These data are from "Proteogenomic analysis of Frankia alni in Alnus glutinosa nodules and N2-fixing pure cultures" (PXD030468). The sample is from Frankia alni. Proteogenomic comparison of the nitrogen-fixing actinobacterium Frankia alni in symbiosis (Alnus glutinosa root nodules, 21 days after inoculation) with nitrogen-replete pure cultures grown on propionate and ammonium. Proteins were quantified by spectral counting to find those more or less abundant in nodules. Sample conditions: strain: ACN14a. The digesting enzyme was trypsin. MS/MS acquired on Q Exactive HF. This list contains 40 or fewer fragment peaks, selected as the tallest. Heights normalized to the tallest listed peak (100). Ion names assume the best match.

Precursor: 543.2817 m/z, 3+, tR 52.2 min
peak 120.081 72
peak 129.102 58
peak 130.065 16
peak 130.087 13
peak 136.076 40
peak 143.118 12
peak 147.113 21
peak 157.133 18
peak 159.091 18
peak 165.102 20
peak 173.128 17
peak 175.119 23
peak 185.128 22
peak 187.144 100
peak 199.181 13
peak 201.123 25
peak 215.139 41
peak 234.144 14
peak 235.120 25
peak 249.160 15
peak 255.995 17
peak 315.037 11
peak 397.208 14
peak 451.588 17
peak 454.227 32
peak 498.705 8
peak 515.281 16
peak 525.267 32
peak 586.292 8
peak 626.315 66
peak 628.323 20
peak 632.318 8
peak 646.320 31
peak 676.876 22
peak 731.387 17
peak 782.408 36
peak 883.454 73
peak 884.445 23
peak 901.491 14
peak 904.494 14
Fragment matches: y1 +K = 147.113, y2 +S = 234.144, y3 +Y = 397.208, y4 +G = 454.227, y5 +A = 525.267, y6 +T = 626.315, y8 +GV = 782.408, y9 +T = 883.454, b2 +TL = 215.139, b5 +VSN = 515.281, b6 +M = 646.320, y1-H2O = 129.102, y1-NH3 = 130.087, a2 = 187.144, internal VT-CO = 173.128, internal VT = 201.123, imm(Y) = 136.076
Assignment: TLVSNMVTGVTAGYSK (confidence 0.99)
Formula: C70H118N18O24S | Precursor error: -3.3 ppm | Matched intensity: 59% | Bonds covered: 11 of 15 | From protein: Large ribosomal subunit protein uL6 (rplF, Q0RRQ6)